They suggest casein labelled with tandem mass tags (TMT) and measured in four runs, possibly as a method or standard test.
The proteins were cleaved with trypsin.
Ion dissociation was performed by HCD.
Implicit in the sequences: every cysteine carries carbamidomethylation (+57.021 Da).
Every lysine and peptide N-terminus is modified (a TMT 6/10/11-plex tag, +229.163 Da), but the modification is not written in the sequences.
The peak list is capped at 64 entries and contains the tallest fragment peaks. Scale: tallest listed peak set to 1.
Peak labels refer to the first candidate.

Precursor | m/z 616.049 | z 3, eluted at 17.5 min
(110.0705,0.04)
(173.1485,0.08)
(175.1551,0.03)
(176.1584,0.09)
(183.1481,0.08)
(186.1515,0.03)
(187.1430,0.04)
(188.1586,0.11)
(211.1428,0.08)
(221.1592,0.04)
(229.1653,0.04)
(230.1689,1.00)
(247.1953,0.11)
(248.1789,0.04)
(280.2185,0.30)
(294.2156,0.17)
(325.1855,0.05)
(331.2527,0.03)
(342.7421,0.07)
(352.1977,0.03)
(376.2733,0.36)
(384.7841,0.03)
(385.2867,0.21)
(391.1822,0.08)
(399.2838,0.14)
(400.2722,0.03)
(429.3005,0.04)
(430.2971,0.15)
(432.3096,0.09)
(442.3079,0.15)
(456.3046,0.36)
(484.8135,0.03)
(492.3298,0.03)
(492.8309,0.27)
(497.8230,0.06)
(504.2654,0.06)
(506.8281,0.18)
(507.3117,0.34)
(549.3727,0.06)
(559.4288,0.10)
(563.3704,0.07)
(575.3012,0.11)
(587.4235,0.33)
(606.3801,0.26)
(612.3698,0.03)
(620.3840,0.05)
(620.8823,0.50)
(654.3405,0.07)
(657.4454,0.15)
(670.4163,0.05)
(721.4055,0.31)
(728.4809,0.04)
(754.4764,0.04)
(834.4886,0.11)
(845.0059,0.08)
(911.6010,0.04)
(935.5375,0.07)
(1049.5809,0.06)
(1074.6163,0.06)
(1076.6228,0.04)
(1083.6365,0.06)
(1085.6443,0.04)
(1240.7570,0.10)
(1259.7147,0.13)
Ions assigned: 183.1481 = int. PL-CO | 211.1428 = int. PL | 230.1689 = whole tag | 294.2156 = b1^2 | 325.1855 = int. PLN | 342.7421 = b2^2 | 352.1977 = y4-H2O^2 | 376.2733 = y1 | 399.2838 = b3^2 | 456.3046 = b4^2 | 497.8230 = b5-H2O^2 | 506.8281 = b5^2 | 507.3117 = y2 | 559.4288 = a1 | 563.3704 = b6^2 | 587.4235 = b1 | 606.3801 = y3 | 612.3698 = b7-NH3^2 | 620.8823 = b7^2 | 654.3405 = int. PLNTLD | 670.4163 = b8^2 | 721.4055 = y4 | 834.4886 = y5 | 911.6010 = b4 | 935.5375 = y6 | 1049.5809 = y7 | 1240.7570 = b7 | 1259.7147 = y9
Sequence: KPLNTLDVMK, 99%
Molecular formula: C75[13C]12H151N16[15N]3O21S; Observed mass: 1845.125 Da; Order not fixed by the main ion series: none